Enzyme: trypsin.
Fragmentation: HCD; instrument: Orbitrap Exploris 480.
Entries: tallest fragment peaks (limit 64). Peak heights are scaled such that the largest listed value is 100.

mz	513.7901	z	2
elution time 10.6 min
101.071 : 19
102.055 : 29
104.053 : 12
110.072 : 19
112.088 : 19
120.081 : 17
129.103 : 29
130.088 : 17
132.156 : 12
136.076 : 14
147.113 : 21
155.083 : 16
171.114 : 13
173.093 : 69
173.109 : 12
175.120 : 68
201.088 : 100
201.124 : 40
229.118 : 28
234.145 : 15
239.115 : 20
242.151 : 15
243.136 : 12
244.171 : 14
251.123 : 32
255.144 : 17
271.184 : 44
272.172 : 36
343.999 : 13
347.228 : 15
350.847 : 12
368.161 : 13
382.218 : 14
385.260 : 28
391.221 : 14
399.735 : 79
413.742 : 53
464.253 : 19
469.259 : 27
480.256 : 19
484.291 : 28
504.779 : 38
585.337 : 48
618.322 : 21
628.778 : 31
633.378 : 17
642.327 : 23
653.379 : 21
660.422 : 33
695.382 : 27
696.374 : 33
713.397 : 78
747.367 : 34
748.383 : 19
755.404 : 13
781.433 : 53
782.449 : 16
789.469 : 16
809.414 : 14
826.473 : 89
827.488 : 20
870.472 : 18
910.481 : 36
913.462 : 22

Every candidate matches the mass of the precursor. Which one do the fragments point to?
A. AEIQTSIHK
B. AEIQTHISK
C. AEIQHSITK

Candidate B, AEIQTHISK. Count the b and y ions that match: 7 for A, 9 for B and 6 for C.

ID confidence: 0.90
Annotation:
| m/z | ion |
|---|---|
| 147.113 | y1 |
| 234.145 | y2 |
| 347.228 | y3 |
| 484.291 | y4 |
| 585.337 | y5 |
| 713.397 | y6 |
| 826.473 | y7 |
| 413.742 | y7++ |
| 201.088 | b2 |
| 129.103 | y1-H2O |
| 130.088 | y1-NH3 |
| 695.382 | y6-H2O |
| 696.374 | y6-NH3 |
| 469.259 | y8-H2O++ |
| 173.093 | a2 |
| 504.779 | precursor-H2O++ |
| 480.256 | int IQTH |
| 101.071 | immonium Q |
| 102.055 | immonium E |
| 110.072 | immonium H |